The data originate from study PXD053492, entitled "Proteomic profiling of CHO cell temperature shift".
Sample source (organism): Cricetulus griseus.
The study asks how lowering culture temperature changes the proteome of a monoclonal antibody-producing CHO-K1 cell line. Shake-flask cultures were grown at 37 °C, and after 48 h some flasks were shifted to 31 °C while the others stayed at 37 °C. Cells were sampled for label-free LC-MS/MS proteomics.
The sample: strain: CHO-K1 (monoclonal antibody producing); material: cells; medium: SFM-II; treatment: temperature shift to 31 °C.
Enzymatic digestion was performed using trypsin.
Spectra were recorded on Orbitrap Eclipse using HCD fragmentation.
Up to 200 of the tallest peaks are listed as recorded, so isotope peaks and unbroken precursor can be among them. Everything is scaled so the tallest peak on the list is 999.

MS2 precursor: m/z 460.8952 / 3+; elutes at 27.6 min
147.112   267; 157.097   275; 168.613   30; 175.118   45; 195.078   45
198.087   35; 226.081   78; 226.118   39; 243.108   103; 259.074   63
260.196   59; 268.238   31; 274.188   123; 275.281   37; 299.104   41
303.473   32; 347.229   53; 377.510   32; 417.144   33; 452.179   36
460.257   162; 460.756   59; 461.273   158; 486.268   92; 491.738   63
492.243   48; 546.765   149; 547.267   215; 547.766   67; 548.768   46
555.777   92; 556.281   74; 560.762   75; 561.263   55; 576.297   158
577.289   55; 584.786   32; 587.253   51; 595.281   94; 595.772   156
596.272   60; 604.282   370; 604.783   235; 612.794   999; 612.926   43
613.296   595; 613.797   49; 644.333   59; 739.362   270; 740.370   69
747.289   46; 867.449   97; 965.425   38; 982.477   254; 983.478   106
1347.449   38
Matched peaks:
- 147.112: y1
- 260.196: y2
- 347.229: y3
- 576.297: y5
- 739.362: y6
- 867.449: y7
- 982.477: y8
- 491.738: y8(2+)
- 555.777: y9(2+)
- 612.794: y10(2+)
- 157.097: b2
- 546.765: y9-H2O(2+)
- 547.267: y9-NH3(2+)
- 604.282: y10-NH3(2+)
- 243.108: int(NQ)
- 492.243: y8(2+) iso1
- 547.766: y9-NH3(2+) iso1
- 556.281: y9(2+) iso1
- 604.783: y10-NH3(2+) iso1
- 613.296: y10(2+) iso1
- 613.797: y10(2+) iso2
- 740.370: y6 iso1
- 983.478: y8 iso1
Suggested sequence: GVNQDKYDNSLK, confident
Modified residues: none
Monoisotopic mass: 1379.6681 Da
Error: -3.1 ppm
Precursor neutral mass: 1379.664 Da
Specificity: one end was not made by the enzyme
Residues whose order the peaks leave open: G1-V2, D8-N9